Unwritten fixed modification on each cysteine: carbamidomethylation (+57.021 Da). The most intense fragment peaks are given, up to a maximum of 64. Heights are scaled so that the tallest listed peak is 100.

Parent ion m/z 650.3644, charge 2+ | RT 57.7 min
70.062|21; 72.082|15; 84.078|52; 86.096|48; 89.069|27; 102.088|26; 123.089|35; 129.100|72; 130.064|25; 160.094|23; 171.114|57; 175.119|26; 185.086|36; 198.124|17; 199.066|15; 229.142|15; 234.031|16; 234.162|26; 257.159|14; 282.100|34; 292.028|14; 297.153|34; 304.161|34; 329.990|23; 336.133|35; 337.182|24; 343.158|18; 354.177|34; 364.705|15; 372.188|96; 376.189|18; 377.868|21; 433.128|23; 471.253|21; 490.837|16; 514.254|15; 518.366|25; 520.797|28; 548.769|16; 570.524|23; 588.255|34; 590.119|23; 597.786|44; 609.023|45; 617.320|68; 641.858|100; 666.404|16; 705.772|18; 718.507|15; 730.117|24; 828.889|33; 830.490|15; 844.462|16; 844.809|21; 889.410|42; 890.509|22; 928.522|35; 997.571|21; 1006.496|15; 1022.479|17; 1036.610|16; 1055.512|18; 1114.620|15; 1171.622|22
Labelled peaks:
ion	m/z
y1+	175.119
y2+	304.161
y5+	617.320
y10+	1114.620
y11+	1171.622
b3+	257.159
b4+	372.188
b5+	471.253
b4-H2O+	354.177
parent-NH3++	641.858
internal-GADV	343.158
imm. V	72.082
imm. L/I	86.096
Peptide call: KGADVLVEALER (confidence 99%)
Formula: C56H98N16O19; Precursor error: -4.0 ppm; Explained intensity: 28%; Protein match: Acetolactate synthase (L484_001099, W9R5V6)

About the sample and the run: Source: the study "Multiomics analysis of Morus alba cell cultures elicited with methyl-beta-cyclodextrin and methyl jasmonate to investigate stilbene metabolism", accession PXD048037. Organism(s): Morus alba. Conditions of this sample: material: suspension culture cells; extract: total protein, phenol extraction, tryptic digest; treatment: control (unelicited); time: 72 h. Cleavage enzyme: trypsin. Note that the data were acquired on 6550 iFunnel Q-TOF LC/MS with CID fragmentation.